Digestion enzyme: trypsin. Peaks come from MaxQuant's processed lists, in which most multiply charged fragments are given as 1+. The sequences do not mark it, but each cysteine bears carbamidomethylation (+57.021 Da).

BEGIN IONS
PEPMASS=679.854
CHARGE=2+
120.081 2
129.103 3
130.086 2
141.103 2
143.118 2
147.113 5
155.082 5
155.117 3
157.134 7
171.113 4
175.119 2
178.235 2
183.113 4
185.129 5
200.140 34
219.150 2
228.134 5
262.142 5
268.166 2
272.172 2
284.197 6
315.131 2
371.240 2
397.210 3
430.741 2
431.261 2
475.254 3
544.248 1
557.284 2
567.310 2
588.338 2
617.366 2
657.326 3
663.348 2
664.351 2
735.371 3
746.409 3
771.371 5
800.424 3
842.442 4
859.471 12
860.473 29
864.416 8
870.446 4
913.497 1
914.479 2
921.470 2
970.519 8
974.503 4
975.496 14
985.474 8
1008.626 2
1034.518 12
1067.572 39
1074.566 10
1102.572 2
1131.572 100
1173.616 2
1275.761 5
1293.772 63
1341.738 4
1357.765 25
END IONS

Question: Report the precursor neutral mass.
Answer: 1357.693 Da, which is the difference m/z − 1.00728 multiplied by 2.

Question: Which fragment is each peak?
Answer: y(1) +K 147.113, y(2) +D 262.142, y(4) +NV 475.254, y(5) +L 588.338, y(6) +M(+15.99) 735.371, y(7) +E 864.416, y(9) +GI 1034.518, y(10) +P 1131.572, b(2) +NI 228.134, b(7) 771.371, y(1)-H2O 129.103, y(1)-NH3 130.086, y(8)-CH4SO 913.497, y(9)-CH4SO 970.519, y(10)-CH4SO 1067.572, y(10)-H2O^2+ 557.284, a(2) 200.140, internal-IPG 268.166, internal-PGIE 397.210, internal-PGIEM(+15.99) 544.248, internal-PGIEM(+15.99)L 657.326

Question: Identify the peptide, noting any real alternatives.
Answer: NIPGIEM(+15.99)LNVDK
Confidence: confident

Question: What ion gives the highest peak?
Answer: m/z 1131.572 = y(10); the last 10 residues (PGIEMLNVDK), charge 1+.